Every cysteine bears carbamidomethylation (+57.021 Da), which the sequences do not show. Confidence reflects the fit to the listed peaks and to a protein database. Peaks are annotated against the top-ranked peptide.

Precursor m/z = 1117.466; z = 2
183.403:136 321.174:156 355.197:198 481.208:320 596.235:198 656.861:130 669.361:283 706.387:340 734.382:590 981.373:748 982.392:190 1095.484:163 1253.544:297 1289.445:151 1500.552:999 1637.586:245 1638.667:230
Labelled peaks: 321.174 [y3], 481.208 [y4], 596.235 [y5], 981.373 [y8], 1500.552 [y12], 1637.586 [y13], 355.197 [b4], 734.382 [b7], 1253.544 [b11], 706.387 [a7]
Peptide: TGPVLEHPDCFPCQDCSSK
ID confidence: strong
Could also be: n/a
Modified residues: only the fixed ones
Chemical formula: C92H140N26O33S3
Cleavages seen: 7 of 18
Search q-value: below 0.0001
From protein: Hepatocyte growth factor receptor (MET, P08581)
Location: 86-104
Species: Homo sapiens
Measured neutral mass: 2232.917 Da

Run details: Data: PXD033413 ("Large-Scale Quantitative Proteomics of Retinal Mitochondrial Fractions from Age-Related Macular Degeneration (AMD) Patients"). Taxonomy: Homo sapiens. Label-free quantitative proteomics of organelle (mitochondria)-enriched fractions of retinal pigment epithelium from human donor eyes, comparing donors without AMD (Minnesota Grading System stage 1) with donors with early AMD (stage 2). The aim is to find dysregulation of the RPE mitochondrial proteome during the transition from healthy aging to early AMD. Sample details: material: retinal pigment epithelium, organelle-enriched fraction; clinical group: early AMD (Minnesota Grading System stage 2). enzyme=trypsin. The spectra were recorded on Orbitrap Fusion Lumos.